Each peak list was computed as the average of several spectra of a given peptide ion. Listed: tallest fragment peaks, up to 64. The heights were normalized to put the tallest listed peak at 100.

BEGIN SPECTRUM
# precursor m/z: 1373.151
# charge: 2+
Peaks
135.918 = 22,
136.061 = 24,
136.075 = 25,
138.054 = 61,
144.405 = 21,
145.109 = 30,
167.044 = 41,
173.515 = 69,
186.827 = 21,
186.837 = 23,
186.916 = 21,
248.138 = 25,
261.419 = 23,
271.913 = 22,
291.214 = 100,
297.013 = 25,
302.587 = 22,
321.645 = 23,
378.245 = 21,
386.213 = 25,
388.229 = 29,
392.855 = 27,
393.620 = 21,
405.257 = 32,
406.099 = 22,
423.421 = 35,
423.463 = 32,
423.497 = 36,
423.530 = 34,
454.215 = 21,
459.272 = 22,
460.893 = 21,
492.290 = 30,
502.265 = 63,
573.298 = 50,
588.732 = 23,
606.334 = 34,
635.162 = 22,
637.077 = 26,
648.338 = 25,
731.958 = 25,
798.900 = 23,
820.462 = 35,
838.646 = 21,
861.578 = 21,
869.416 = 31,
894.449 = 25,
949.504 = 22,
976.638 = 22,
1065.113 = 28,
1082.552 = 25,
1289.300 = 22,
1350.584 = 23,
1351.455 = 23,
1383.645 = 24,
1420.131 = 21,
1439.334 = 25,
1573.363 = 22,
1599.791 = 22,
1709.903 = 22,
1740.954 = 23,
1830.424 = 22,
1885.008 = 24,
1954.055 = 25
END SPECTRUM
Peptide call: [iTRAQ4plex]-EVEAYNNNNNYNNVETLNSNK[iTRAQ4plex] 90%
Calculated monoisotopic mass: 2744.2881 Da
Matched intensity: 25%
Backbone bonds with an ion: 8 of 20
Identified fragments: imm(Y) = 136.075, whole tag = 145.109, y1 = 291.214, y2-NH3 = 388.229, y2 = 405.257, y3 = 492.290, b3 = 502.265, b4 = 573.298, y4 = 606.334, y6 = 820.462, y7 = 949.504

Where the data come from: The origin of the sample is Plasmodium falciparum. Fragmentation: HCD.